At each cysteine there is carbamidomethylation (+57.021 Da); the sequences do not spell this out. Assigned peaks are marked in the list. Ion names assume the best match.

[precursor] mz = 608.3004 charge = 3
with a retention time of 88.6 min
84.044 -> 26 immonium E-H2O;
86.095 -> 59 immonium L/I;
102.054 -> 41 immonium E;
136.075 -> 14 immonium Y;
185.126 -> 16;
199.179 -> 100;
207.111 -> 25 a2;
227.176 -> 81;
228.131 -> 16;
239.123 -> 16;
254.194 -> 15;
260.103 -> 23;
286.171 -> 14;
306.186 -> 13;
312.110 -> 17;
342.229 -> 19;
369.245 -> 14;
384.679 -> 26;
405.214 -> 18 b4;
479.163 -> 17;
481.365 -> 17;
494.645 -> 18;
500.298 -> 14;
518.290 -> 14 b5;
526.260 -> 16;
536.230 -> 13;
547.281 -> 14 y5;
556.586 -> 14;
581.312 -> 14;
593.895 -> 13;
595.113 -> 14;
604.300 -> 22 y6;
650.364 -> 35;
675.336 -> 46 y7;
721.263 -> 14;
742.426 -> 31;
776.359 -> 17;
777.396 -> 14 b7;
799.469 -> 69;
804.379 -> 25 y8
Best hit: AYGLLMQELEAGDSGLR
Match probability: 90%
Mods: none
Calculated mass: 1821.8931 Da
Intensity explained: 32%
Bonds covered: 7 of 16
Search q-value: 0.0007
Taxon: Haloferax mediterranei
Precursor neutral mass: 1821.879 Da
Order not shown by the fragments: A1-L4, M6-Q7, E8-L9, D13-R17

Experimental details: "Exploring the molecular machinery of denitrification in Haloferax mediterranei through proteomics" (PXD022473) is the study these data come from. The sample is from Haloferax mediterranei ATCC 33500. Membrane pellet solubilised with Triton X-100, enriched by DEAE-Sepharose then Q-Sepharose; TCA precipitation, reduction, alkylation, trypsin in-solution digestion, C18 desalting; Agilent 1290 LC with AdvanceBio peptide mapping column, 6550 QTOF, positive ESI, Auto MS/MS top 20. Sample conditions: strain: R-4 (ATCC 33500); material: membrane fraction (detergent micelles); genotype: wild type; treatment: anaerobic with 50 mM nitrate (denitrifying); time: 6 days anaerobic incubation; medium: 20% salt water with 0.5% yeast extract; extract: Triton X-100 solubilised membrane proteins; method: reversed-phase peptide LC, positive ESI QTOF, Auto MS/MS. Protease used: trypsin. Fragmented by CID.